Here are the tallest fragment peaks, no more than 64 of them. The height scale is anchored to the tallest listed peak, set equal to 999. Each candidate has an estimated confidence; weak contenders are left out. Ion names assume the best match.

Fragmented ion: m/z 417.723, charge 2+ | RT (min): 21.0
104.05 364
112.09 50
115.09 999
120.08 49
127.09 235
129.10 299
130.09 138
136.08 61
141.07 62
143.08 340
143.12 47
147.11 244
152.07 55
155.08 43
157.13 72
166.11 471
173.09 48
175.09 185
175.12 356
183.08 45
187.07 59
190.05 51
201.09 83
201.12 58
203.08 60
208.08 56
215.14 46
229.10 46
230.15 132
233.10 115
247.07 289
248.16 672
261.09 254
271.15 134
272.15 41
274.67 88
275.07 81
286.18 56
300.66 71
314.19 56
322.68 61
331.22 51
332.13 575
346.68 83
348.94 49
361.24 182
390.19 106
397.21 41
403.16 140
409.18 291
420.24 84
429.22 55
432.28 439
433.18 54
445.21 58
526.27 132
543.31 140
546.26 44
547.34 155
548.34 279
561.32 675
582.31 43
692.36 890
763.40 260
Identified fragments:
ion	m/z
M immonium	104.05
a2+	115.09
y1-H2O+	129.10
y1-NH3+	130.09
b2+	143.08
y1+	147.11
internal EA-CO	173.09
internal AM-CO	175.09
internal EA-H2O	183.08
internal EA	201.09
internal AM	203.08
internal IT	215.14
y2-H2O+	230.15
internal ME-CO	233.10
y2+	248.16
internal ME	261.09
internal AIT	286.18
internal AME	332.13
y6++	346.68
y3+	361.24
b4+	403.16
y4+	432.28
internal MEAI	445.21
y5-H2O+	543.31
y5+	561.32
y6+	692.36
y7+	763.40
Candidate peptides: {"AAMEAITK": 0.99}
Chemical formula: C35H63N9O12S
Calculated mass: 833.4317 Da
Share of listed intensity explained: 65%
Bonds covered: 7 of 7
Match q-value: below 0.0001

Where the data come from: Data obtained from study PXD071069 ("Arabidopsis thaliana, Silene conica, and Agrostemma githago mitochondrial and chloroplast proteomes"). The sample: organism: Arabidopsis thaliana; strain: Col-0; material: purified chloroplasts from rosette leaves; time: about 9 weeks after sowing; medium: potting mix, short day (10 h light); extract: PreOmics iST lysis, S-trap tryptic digest. Digestion of the proteins employed trypsin. Fragmentation: HCD; instrument: Q Exactive HF.